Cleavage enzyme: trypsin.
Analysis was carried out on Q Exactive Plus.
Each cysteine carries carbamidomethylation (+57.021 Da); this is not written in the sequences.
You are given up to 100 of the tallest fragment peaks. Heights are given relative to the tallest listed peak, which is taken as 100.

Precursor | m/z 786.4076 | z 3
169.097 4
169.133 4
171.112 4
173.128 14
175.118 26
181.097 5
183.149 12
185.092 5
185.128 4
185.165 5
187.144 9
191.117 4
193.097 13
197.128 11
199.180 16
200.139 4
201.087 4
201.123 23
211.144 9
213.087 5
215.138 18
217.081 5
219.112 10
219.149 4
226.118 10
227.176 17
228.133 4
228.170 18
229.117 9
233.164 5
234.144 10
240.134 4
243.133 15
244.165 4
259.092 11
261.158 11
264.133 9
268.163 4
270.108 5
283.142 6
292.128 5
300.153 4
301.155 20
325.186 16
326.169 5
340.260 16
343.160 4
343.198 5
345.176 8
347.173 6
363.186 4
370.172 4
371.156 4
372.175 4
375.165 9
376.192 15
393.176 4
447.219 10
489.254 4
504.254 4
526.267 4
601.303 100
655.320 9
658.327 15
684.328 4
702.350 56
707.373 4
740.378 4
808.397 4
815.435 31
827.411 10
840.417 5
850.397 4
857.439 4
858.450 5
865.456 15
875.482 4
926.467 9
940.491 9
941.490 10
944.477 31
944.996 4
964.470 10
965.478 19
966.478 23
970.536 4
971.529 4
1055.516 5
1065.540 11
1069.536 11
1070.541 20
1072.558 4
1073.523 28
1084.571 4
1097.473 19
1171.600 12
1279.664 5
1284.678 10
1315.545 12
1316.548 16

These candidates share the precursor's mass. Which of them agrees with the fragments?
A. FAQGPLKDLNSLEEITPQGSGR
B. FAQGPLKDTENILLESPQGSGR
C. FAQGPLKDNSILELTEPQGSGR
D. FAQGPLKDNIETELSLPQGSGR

Option A. Looking at matched b and y ions, we get 18 for A, 9 for B, 14 for C and 10 for D.

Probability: 99%
Peak assignments: 175.118 y(1), 376.192 y(4), 504.254 y(5), 601.303 y(6), 301.155 y(6)++, 702.350 y(7), 815.435 y(8), 944.477 y(9), 1073.523 y(10), 808.397 y(15)++, 219.112 b(2), 347.173 b(3), 857.439 b(8), 970.536 b(9), 1084.571 b(10), 1171.600 b(11), 1284.678 b(12), 707.373 b(13)++, 926.467 y(9)-H2O, 1055.516 y(10)-H2O, 840.417 b(8)-NH3, 191.117 a(2), 268.163 internal GPL, 343.160 internal DLN, 370.172 internal PQGS, 372.175 internal LEE